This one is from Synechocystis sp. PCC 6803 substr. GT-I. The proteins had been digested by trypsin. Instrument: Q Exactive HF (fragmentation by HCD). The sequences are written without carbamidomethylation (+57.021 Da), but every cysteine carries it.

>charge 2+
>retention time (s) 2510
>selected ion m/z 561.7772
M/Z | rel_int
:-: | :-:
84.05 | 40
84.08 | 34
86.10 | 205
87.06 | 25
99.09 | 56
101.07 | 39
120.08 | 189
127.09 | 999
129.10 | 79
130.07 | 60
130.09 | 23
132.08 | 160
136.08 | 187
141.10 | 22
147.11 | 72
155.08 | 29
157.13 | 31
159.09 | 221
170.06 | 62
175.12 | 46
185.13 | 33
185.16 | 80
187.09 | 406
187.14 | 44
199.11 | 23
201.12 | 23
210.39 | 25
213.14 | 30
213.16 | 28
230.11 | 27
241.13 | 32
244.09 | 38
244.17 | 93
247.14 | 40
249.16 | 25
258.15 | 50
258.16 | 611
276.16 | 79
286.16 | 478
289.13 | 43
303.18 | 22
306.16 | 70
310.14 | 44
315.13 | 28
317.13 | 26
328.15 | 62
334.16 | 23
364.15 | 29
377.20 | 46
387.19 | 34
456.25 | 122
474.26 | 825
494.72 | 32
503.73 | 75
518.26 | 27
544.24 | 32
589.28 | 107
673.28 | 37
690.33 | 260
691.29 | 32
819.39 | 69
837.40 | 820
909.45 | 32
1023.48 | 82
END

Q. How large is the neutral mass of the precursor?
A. M = (m/z − 1.00728) × 2 = 1121.540 Da.

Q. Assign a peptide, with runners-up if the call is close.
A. {"VWFTDPTEK": 0.99}

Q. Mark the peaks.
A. 84.05 is immonium E-H2O; 84.08 is immonium K-NH3; 120.08 is immonium F; 129.10 is y(1)-H2O; 130.09 is y(1)-NH3; 147.11 is y(1); 159.09 is immonium W; 199.11 is internal PT; 258.15 is y(2)-H2O; 258.16 is a(2); 276.16 is y(2); 286.16 is b(2); 306.16 is internal WF-CO; 310.14 is internal PTE-H2O; 328.15 is internal PTE; 334.16 is internal WF; 364.15 is internal FTD; 377.20 is y(3); 456.25 is y(4)-H2O; 474.26 is y(4); 503.73 is y(8)-NH3++; 589.28 is y(5); 690.33 is y(6); 819.39 is y(7)-H2O; 837.40 is y(7); 1023.48 is y(8)

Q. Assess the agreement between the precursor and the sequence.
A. The computed m/z is 561.7769; the error is therefore +0.5 ppm.

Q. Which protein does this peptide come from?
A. Sll1233 protein (sll1233, P74011), residues 65 to 73.